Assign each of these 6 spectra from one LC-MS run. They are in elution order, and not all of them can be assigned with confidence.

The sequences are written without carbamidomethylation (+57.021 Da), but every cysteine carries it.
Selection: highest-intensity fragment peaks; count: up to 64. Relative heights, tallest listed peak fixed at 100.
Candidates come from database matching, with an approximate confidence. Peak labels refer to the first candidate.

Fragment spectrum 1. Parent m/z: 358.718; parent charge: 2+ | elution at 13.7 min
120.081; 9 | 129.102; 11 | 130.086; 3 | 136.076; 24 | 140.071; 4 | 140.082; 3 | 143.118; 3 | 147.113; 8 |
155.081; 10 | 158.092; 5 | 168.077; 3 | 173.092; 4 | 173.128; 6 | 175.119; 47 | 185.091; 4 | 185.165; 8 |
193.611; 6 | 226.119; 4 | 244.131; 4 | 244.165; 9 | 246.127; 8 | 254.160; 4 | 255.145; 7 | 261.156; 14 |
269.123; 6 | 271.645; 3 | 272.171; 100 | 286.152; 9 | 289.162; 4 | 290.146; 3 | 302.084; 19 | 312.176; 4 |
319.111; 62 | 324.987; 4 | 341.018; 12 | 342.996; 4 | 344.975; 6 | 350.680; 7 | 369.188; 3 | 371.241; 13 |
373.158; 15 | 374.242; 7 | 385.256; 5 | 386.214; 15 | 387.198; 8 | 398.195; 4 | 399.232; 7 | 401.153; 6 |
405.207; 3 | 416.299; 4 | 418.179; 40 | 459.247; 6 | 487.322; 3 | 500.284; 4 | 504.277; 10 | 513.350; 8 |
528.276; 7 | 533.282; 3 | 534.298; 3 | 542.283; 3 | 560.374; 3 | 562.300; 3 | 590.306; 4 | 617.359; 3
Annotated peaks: y1-H2O 129.102, y1-NH3 130.086, y1 147.113, a2 185.165, y5-NH3++ 244.131, y5 504.277, y6 617.359
Sequences that fit:
1. VITAGQK (40%)
2. AASLLNK (10%)

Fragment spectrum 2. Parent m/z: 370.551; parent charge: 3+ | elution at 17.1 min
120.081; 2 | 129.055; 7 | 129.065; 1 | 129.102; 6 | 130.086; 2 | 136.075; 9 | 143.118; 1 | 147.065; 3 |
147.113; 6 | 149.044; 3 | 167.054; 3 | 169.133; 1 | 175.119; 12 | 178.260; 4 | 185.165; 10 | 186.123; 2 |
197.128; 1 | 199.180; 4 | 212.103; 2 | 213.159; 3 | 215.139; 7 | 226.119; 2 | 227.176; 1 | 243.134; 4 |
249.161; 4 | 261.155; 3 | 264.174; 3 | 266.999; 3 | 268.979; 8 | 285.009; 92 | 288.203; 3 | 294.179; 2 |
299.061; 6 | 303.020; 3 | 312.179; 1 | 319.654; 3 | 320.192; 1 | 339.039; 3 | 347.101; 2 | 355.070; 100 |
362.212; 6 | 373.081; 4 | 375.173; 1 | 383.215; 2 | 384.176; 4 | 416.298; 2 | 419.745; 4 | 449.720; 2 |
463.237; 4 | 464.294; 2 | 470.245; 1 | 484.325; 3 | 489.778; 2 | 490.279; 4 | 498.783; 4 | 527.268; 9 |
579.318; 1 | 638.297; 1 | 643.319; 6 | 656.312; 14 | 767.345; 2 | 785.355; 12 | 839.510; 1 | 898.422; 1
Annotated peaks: a2 143.118, y1 175.119, y3++ 186.123, y4++ 264.174, y6-H2O++ 362.212, y7++ 419.745, y9-H2O++ 489.778, y9++ 498.783
Sequences that fit:
1. LGTPVDRPVR (55%)

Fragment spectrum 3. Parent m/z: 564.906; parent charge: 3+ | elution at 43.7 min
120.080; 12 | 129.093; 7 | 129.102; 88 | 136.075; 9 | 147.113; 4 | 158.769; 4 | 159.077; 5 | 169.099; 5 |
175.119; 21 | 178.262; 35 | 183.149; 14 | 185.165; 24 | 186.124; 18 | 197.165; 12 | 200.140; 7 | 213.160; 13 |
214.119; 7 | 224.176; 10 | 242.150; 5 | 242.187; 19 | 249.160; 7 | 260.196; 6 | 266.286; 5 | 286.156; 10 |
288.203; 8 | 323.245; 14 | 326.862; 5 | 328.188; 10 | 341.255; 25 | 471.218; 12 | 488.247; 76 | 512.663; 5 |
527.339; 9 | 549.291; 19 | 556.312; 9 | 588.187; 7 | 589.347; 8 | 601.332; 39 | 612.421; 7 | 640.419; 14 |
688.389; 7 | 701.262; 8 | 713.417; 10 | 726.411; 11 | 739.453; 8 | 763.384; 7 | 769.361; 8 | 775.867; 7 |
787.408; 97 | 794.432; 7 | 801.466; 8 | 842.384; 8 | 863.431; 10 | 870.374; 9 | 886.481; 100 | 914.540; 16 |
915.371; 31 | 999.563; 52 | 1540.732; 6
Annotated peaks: nothing assigned
Sequences that fit: unidentified

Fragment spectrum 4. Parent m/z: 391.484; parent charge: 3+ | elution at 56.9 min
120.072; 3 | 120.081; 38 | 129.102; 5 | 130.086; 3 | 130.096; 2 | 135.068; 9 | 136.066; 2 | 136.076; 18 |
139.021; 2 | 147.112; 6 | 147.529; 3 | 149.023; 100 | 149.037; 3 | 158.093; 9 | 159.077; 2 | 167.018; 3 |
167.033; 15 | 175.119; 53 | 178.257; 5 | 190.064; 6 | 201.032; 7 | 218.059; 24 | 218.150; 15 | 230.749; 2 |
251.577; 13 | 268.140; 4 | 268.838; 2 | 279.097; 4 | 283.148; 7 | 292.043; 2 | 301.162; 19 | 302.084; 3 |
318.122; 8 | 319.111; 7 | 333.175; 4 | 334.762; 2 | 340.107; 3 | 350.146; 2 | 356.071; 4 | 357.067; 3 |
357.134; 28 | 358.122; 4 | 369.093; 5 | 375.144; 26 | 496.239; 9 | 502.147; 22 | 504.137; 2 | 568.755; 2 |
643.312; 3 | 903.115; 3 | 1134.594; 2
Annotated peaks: nothing assigned
Sequences that fit: unknown

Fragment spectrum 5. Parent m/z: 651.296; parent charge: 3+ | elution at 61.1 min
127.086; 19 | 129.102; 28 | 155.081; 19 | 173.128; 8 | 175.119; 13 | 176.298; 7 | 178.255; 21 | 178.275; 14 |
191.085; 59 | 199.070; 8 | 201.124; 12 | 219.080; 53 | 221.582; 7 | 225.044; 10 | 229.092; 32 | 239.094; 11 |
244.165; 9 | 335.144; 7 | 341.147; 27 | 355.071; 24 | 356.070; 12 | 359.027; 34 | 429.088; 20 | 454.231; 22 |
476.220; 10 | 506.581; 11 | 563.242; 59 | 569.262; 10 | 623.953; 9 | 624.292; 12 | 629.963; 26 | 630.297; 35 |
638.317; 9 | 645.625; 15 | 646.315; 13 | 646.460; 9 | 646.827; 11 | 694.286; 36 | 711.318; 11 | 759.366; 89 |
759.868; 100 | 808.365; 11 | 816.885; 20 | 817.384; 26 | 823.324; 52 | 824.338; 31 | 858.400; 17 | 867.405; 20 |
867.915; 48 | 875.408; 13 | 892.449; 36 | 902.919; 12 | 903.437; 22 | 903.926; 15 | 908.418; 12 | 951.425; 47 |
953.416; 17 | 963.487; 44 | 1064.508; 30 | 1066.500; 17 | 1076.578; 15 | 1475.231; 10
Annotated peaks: b2-CH4SO 155.081, y1 175.119, a2 191.085, b2 219.080, y2 335.144, int(PEN) 341.147, int(PENI) 454.231, y7++ 476.220, y4 563.242, precursor-CH4SO+++ 629.963, precursor-CH4SO+++ M+1 630.297, precursor-NH3+++ 645.625, y10++ 646.315, y5 694.286, y12++ 759.366, y12++ M+1 759.868, y13-NH3++ 808.365, y13++ 816.885, y13++ M+1 817.384, y6 823.324, y14-H2O++ 858.400, y14++ 867.405, y15++ 902.919, y7 951.425, y8 1064.508
Sequences that fit:
1. M(ox)ATDPENIIKEMPMCR (99%)
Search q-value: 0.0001

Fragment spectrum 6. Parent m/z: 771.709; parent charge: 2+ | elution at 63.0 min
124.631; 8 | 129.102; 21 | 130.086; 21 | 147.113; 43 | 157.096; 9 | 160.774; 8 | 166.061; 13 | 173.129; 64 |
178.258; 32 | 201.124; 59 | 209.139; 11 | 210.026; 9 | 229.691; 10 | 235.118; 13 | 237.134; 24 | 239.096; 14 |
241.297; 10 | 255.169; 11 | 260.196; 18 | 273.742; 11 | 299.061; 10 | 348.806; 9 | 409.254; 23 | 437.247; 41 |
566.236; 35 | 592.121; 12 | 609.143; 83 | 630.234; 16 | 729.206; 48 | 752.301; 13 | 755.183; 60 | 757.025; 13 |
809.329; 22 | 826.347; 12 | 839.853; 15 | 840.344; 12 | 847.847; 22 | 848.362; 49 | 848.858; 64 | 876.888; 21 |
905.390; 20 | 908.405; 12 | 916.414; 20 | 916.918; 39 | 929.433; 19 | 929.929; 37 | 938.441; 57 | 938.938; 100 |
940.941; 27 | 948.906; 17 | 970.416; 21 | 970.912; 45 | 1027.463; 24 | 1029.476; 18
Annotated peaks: nothing assigned
Sequences that fit: unidentified

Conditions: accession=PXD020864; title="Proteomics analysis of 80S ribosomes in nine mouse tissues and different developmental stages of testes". Biological source: Mus musculus. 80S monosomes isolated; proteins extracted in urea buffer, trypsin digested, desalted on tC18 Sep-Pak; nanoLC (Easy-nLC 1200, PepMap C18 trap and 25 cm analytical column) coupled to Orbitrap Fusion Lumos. Sample conditions: material: brain; time: adult; extract: 80S ribosome (monosome) proteins. The peptides result from digestion with trypsin. Note that the data were acquired on Orbitrap Fusion Lumos with HCD fragmentation.